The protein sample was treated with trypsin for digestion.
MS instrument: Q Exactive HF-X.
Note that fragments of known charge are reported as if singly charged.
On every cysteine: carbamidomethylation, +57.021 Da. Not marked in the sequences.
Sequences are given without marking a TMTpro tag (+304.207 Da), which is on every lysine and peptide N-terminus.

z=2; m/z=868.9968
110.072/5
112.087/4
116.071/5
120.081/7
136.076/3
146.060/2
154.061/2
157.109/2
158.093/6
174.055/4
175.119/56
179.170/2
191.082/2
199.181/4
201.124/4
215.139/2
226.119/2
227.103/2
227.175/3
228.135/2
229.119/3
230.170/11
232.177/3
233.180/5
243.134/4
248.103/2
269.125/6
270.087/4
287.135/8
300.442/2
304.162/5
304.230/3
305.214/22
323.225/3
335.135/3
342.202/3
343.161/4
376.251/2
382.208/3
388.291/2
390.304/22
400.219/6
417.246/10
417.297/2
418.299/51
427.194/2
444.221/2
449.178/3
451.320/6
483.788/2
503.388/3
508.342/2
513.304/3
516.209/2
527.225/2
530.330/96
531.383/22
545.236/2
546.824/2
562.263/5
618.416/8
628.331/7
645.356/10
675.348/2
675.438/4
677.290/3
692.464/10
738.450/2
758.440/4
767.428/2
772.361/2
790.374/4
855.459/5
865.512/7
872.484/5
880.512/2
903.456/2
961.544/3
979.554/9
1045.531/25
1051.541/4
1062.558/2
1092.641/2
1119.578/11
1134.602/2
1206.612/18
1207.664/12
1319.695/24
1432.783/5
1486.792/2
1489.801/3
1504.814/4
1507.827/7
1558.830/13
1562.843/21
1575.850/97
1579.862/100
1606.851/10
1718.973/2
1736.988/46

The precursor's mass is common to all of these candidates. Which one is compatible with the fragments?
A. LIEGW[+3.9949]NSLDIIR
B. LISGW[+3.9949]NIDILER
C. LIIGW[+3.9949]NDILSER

Answer: B

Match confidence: highly likely
Fragment annotation:
112.087 → immonium R-NH3
157.109 → y1-H2O
158.093 → y1-NH3
175.119 → y1
199.181 → int IL-CO
201.124 → int IS
215.139 → int LE-CO
227.175 → int IL
228.135 → int NI
229.119 → int ID
243.134 → int LE
248.103 → int GW[+3.9949]
287.135 → y2-NH3
304.162 → y2
305.214 → tag ion
335.135 → int SGW[+3.9949]
342.202 → int IDI
343.161 → int NID
390.304 → a1
400.219 → y3-NH3
417.246 → y3
418.299 → b1
449.178 → int SGW[+3.9949]N
503.388 → a2
513.304 → y4-NH3
530.330 → y4
531.383 → b2
618.416 → b3
628.331 → y5-NH3
645.356 → y5
675.438 → b4
758.440 → y6
855.459 → y7-NH3
865.512 → b5
872.484 → y7
961.544 → b6-H2O
979.554 → b6
1045.531 → y8-NH3
1062.558 → y8
1092.641 → b7
1119.578 → y9
1206.612 → y10
1207.664 → b8
1319.695 → y11
1736.988 → prec